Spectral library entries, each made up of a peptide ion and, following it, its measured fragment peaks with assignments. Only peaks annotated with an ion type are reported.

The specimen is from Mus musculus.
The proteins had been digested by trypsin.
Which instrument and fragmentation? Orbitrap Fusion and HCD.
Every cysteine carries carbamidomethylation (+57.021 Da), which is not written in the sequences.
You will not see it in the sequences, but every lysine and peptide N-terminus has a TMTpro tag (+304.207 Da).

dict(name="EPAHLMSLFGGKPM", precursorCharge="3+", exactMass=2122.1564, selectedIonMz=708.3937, mz=np.array([370.208, 602.349, 110.072, 426.750, 526.781, 434.258, 535.787, 305.216, 547.354, 739.407, 940.524, 694.422, 793.457, 492.270, 247.112, 574.354]), intensity=np.array([100, 57, 40, 35, 31, 17, 14, 13, 13, 11, 11, 11, 11, 11, 7, 6]), label=["b(4)^2", "b(3)", "imm H", "b(5)^2", "b(7)-18^2", "b(1)", "b(7)^2", "tag ion", "internal-GGK", "b(4)", "y(6)", "internal-FGGK", "y(5)", "b(6)^2", "y(2)", "a(3)"])
Chance of being right: 99%